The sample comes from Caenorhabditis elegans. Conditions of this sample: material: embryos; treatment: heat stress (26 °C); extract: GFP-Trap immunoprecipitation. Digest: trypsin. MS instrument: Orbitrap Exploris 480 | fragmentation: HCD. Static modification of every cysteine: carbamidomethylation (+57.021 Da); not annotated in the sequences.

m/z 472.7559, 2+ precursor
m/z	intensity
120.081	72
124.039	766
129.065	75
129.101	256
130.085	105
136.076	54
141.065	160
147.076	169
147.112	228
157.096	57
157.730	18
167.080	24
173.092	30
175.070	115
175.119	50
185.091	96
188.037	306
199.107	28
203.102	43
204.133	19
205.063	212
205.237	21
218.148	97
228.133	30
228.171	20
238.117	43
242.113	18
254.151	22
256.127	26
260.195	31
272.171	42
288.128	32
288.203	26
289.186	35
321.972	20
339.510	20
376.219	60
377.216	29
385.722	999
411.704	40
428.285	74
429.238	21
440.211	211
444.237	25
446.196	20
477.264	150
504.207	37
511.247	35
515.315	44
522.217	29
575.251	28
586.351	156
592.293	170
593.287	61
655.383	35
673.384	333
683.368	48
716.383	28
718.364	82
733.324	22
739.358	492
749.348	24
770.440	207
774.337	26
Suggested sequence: SSPSASPALK 0.99
Modifications: none
Formula: C40H69N11O15
Matched intensity: 45%
Bond coverage: 8 of 9
Organism: Caenorhabditis elegans
Fragment annotation:
120.081	72	n/a
124.039	766	n/a
129.065	75	n/a
129.101	256	y1-H2O
130.085	105	y1-NH3
136.076	54	n/a
141.065	160	n/a
147.076	169	a2
147.112	228	y1
157.096	57	n/a
157.730	18	n/a
167.080	24	n/a
173.092	30	n/a
175.070	115	b2
175.119	50	n/a
185.091	96	n/a
188.037	306	n/a
199.107	28	n/a
203.102	43	n/a
204.133	19	n/a
205.063	212	n/a
205.237	21	n/a
218.148	97	n/a
228.133	30	n/a
228.171	20	n/a
238.117	43	internal-PSA-H2O
242.113	18	n/a
254.151	22	n/a
256.127	26	internal-PSA
260.195	31	y2
272.171	42	n/a
288.128	32	n/a
288.203	26	n/a
289.186	35	n/a
321.972	20	n/a
339.510	20	n/a
376.219	60	n/a
377.216	29	n/a
385.722	999	y8^2
411.704	40	n/a
428.285	74	y4
429.238	21	y9^2
440.211	211	internal-PSASP
444.237	25	n/a
446.196	20	n/a
477.264	150	n/a
504.207	37	n/a
511.247	35	internal-PSASPA
515.315	44	y5
522.217	29	n/a
575.251	28	n/a
586.351	156	y6
592.293	170	n/a
593.287	61	n/a
655.383	35	n/a
673.384	333	y7
683.368	48	n/a
716.383	28	n/a
718.364	82	n/a
733.324	22	n/a
739.358	492	n/a
749.348	24	n/a
770.440	207	y8
774.337	26	n/a